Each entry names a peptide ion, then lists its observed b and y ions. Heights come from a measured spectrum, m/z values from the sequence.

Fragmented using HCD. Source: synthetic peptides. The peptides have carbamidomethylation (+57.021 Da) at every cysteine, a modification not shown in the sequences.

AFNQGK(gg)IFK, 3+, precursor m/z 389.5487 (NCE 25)
147.1128 <1.000> (y1)
204.1363 <0.080> (y3^2+)
219.1128 <0.410> (b2)
294.1812 <1.000> (y2)
325.2052 <0.090> (y4^2+)
417.7452 <0.690> (y6^2+)
474.7667 <0.270> (y7^2+)
548.3009 <0.120> (y8^2+)
706.4246 <0.570> (y5)
834.4832 <0.350> (y6)

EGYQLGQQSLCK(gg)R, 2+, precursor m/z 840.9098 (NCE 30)
175.1190 <0.090> (y1)
187.0713 <0.040> (b2)
350.1347 <0.080> (b3)
417.2568 <0.070> (y2)
478.1932 <0.140> (b4)
545.7747 <0.010> (y8^2+)
577.2875 <0.200> (y3)
591.2773 <0.070> (b5)
602.3168 <0.040> (y9^2+)
648.2988 <0.020> (b6)
666.3461 <0.030> (y10^2+)
690.3716 <0.110> (y4)
747.8777 <0.030> (y11^2+)
776.3884 <0.030> (y12^2+)
777.4036 <0.340> (y5)
904.4159 <0.020> (b8)
905.4622 <0.330> (y6)
1033.5208 <0.200> (y7)
1090.5422 <1.000> (y8)
1203.6262 <0.420> (y9)
1331.6848 <0.050> (y10)

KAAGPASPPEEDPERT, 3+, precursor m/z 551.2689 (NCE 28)
251.6346 <0.090> (y4^2+)
271.1765 <0.010> (b3)
276.1666 <0.020> (y2)
292.1635 <0.020> (b7^2+)
309.1481 <0.020> (y5^2+)
328.1979 <0.020> (b4)
340.6899 <0.050> (b8^2+)
389.2163 <0.050> (b9^2+)
405.2092 <0.020> (y3)
453.7376 <0.020> (b10^2+)
486.7171 <0.100> (y8^2+)
496.2878 <0.080> (b6)
502.2620 <0.340> (y4)
518.2589 <0.020> (b11^2+)
535.2435 <1.000> (y9^2+)
575.7724 <0.010> (b12^2+)
578.7595 <0.030> (y10^2+)
583.3198 <0.550> (b7)
617.2889 <0.100> (y5)
680.3726 <0.030> (b8)
746.3315 <0.110> (y6)
875.3741 <0.060> (y7)
906.4680 <0.040> (b10)
972.4269 <0.210> (y8)
1069.4796 <0.020> (y9)

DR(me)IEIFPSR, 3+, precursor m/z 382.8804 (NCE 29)
175.1190 <0.190> (y1)
180.1055 <0.150> (y3^2+)
253.6397 <0.020> (y4^2+)
262.1510 <0.110> (y2)
286.1510 <0.040> (b2)
359.2037 <1.000> (y3)
399.2350 <0.080> (b3)
506.2722 <0.190> (y4)
528.2776 <0.860> (b4)
619.3562 <0.030> (y5)
641.3617 <0.540> (b5)
788.4301 <0.030> (b6)

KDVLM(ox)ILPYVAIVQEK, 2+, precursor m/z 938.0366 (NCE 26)
147.1128 <0.041> (y1)
244.1292 <0.041> (b2)
276.1554 <0.124> (y2)
343.1976 <0.052> (b3)
404.2140 <0.175> (y3)
456.2816 <0.072> (b4)
503.2824 <0.186> (y4)
594.8385 <0.052> (b10^2+)
603.3171 <0.134> (b5)
616.3665 <0.052> (y5)
630.3571 <0.206> (b11^2+)
686.8990 <0.041> (b12^2+)
687.4036 <0.124> (y6)
716.4011 <0.351> (b6)
829.4852 <0.639> (b7)
1046.5880 <1.000> (y9)
1159.6721 <0.474> (y10)
1188.6697 <0.062> (b10)
1259.7068 <0.186> (b11)
1272.7562 <0.186> (y11)
1419.7916 <0.113> (y12)
1471.8593 <0.113> (b13)
1532.8756 <0.062> (y13)

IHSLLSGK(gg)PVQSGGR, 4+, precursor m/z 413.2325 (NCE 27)
175.1190 <0.050> (y1)
188.6006 <0.030> (y4^2+)
232.1404 <0.040> (y2)
251.1503 <0.240> (b2)
252.6299 <0.020> (y5^2+)
289.1619 <0.250> (y3)
326.1949 <0.040> (b6^2+)
338.1823 <0.190> (b3)
349.8697 <0.010> (b9^3+)
350.6905 <0.080> (y7^2+)
376.1939 <1.000> (y4)
451.2664 <0.350> (b4)
471.7594 <0.060> (y8^2+)
475.7745 <0.110> (b8^2+)
500.2701 <0.040> (y9^2+)
504.2525 <0.230> (y5)
524.3009 <0.060> (b9^2+)
543.7861 <0.060> (y10^2+)
564.3504 <0.230> (b5)
573.8351 <0.130> (b10^2+)
603.3209 <0.030> (y6)
651.3824 <0.050> (b6)
700.3737 <0.520> (y7)
708.4039 <0.030> (b7)
950.5418 <0.070> (b8)

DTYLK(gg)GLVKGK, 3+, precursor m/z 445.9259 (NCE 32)
147.1128 <0.080> (y1)
204.1343 <0.490> (y2)
216.1525 <0.020> (y4^2+)
217.0819 <0.360> (b2)
301.2052 <0.050> (y6^2+)
332.2292 <0.510> (y3)
380.1452 <0.080> (b3)
422.2742 <0.510> (y7^2+)
431.2976 <0.350> (y4)
478.8162 <0.560> (y8^2+)
544.3817 <0.090> (y5)
560.3478 <0.490> (y9^2+)
601.4032 <1.000> (y6)
610.8717 <0.040> (y10^2+)
843.5411 <0.490> (y7)
956.6251 <0.070> (y8)

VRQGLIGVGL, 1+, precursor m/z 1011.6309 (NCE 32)
256.1768 <0.795> (b2)
384.2354 <0.410> (b3)
458.2973 <0.410> (y5)
554.3409 <0.308> (b5)
667.4250 <0.539> (b6)
724.4464 <0.513> (b7)
756.4614 <0.308> (y8)
823.5148 <0.513> (b8)
880.5363 <1.000> (b9)

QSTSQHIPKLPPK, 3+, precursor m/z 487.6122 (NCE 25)
147.1128 <0.149> (y1)
216.0979 <0.090> (b2)
244.1656 <0.060> (y2)
335.1512 <0.119> (b6^2+)
340.2287 <0.284> (y6^2+)
341.2183 <0.313> (y3)
391.6932 <0.119> (b7^2+)
396.7707 <0.090> (y7^2+)
404.1776 <0.015> (b4)
454.3024 <0.075> (y4)
465.3002 <0.060> (y8^2+)
572.8455 <0.179> (y10^2+)
623.3693 <0.299> (y11^2+)
657.8619 <0.075> (b12^2+)
666.8853 <0.224> (y12^2+)
669.2951 <0.090> (b6)
679.4501 <1.000> (y6)
792.5342 <0.030> (y7)

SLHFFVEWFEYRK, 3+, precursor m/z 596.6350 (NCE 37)
147.1128 <0.040> (y1)
201.1234 <0.060> (b2)
233.6423 <0.020> (y3^2+)
303.2139 <0.050> (y2)
338.1823 <0.940> (b3)
371.6978 <0.120> (y5^2+)
464.7374 <0.040> (y6^2+)
466.2773 <0.650> (y3)
485.2507 <0.480> (b4)
529.2587 <0.010> (y7^2+)
595.3198 <0.790> (y4)
632.3191 <0.480> (b5)
731.3875 <0.260> (b6)
742.3882 <1.000> (y5)
860.4301 <0.270> (b7)
928.4676 <0.440> (y6)
1046.5094 <0.020> (b8)
1057.5101 <0.210> (y7)
1156.5786 <0.080> (y8)
1303.6470 <0.080> (y9)
1450.7155 <0.020> (y10)

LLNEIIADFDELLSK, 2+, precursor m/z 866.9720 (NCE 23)
147.1128 <0.030> (y1)
227.1754 <0.110> (b2)
234.1448 <0.140> (y2)
341.2183 <0.110> (b3)
347.2289 <0.100> (y3)
460.3130 <0.040> (y4)
470.2609 <0.490> (b4)
583.3450 <0.510> (b5)
696.4291 <0.220> (b6)
704.3825 <0.080> (y6)
753.8879 <0.110> (y13^2+)
767.4662 <0.090> (b7)
810.4300 <0.050> (y14^2+)
851.4509 <0.150> (y7)
882.4931 <0.030> (b8)
966.4778 <0.390> (y8)
1037.5150 <0.890> (y9)
1150.5990 <1.000> (y10)
1263.6831 <0.250> (y11)
1273.6311 <0.040> (b11)
1392.7257 <0.090> (y12)
1506.7687 <0.050> (y13)